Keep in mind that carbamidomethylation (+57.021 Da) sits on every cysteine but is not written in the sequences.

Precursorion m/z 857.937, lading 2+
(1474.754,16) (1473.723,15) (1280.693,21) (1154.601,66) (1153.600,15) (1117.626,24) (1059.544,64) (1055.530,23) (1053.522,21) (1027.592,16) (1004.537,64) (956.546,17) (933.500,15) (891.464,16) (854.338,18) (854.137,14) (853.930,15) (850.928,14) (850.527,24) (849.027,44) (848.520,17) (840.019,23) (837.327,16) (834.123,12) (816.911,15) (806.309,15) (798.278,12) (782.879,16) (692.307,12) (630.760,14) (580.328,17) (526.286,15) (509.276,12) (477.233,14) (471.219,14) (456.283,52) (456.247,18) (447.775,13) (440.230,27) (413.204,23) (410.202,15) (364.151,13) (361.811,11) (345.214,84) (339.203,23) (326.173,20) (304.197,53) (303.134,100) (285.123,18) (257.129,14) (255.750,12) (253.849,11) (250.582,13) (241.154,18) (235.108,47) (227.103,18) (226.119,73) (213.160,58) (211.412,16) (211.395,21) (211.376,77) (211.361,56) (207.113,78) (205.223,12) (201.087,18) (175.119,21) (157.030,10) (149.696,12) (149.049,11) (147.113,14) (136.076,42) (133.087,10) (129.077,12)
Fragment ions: y3 345.21 | a2 207.11 | y9 1004.54 | b2 235.11 | immonium Y 136.08 | y10 1117.63 | y11 1280.69 | y4-H2O 456.25 | y8 933.50 | AEYL internal 477.23 | y1 147.11 | AEY internal 364.15
Putative IDs:
1) SFAEYLAQFALEPTK - 0.98
Mods: none
Chemical formula: C81H119N17O24
Calculated monoisotopic mass: 1713.8614 Da
Protein's organism: Synechocystis sp.

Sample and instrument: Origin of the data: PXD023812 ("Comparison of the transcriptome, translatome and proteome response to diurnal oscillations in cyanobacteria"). Taxonomy: Synechocystis sp. PCC 6803 substr. GT-I. Experimental condition: strain: PCC 6803 substrain GT-I; material: cells; medium: BG-11; setting: turbidostat photobioreactor, artificial day-night light regime, 7% CO2. enzyme=trypsin. Spectra from Q Exactive HF, fragmentation method HCD.